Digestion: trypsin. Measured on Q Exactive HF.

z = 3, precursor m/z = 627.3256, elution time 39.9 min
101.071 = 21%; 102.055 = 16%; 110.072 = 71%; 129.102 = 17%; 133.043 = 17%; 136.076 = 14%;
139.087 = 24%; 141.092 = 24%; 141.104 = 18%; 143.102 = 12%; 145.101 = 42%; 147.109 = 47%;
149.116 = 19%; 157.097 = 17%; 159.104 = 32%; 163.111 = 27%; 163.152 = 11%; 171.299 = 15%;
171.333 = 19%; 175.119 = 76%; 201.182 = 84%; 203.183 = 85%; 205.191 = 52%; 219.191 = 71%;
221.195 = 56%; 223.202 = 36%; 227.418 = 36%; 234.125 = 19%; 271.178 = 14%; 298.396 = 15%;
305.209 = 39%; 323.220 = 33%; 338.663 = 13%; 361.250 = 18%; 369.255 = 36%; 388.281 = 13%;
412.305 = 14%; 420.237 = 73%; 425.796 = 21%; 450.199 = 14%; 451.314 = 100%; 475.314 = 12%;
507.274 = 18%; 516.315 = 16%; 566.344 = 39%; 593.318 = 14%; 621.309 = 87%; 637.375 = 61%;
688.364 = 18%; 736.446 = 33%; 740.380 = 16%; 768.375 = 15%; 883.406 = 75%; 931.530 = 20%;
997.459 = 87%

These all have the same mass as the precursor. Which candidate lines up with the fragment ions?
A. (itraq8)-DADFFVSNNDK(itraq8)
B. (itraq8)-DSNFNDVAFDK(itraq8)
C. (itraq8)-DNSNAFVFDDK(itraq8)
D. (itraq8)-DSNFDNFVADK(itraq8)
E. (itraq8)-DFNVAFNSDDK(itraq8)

It's D: (itraq8)-DSNFDNFVADK(itraq8). Tally of matched b and y ions: 3 for A, 7 for B, 4 for C, 10 for D and 3 for E.

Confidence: secure, 99%
Fragment matches: tag ion at 305.21, b1 at 420.24, y1 at 451.31, b2 at 507.27, y2 at 566.34, a3 at 593.32, b3 at 621.31, y3 at 637.38, y4 at 736.45, a4 at 740.38, b4 at 768.38, b5 at 883.41, b6 at 997.46